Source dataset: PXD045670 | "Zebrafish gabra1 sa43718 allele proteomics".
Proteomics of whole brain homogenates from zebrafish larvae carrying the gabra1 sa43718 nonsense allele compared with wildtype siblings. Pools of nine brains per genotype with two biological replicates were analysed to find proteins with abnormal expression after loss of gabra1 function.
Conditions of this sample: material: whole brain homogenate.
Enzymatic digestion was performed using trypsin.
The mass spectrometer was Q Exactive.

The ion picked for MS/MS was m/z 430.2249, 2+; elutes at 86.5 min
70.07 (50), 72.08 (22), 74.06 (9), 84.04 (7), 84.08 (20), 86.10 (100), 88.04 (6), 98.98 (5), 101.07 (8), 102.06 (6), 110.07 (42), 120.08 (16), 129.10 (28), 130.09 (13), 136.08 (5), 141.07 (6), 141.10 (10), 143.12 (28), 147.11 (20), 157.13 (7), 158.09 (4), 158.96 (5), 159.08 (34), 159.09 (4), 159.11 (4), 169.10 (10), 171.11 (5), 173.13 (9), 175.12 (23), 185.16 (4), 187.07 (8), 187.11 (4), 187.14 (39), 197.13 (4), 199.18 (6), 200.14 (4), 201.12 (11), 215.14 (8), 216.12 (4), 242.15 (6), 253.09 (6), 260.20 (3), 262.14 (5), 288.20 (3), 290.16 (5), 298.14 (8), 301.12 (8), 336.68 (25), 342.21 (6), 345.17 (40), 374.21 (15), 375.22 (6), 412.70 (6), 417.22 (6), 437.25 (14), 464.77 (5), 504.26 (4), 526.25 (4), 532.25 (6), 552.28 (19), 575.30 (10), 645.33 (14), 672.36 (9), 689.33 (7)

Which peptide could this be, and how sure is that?
GIHDYVR
ID confidence: highly likely, 90%
Not ruled out: n/a

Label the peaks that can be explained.
V immonium (72.08), L/I immonium (86.10), D immonium (88.04), H immonium (110.07), Y immonium (136.08), a2 (143.12), y1-NH3 (158.09), b2 (171.11), y1 (175.12), b3-H2O (290.16), y5 2+ (345.17), y3 (437.25), y4 (552.28), y5 (689.33)
Likely also present: DAPAELDK (2+, m/z 429.71): y1 (147.11), b2 (187.07), y2 (262.14), y3 (375.22), y4 (504.26), y5 (575.30), y6 (672.36)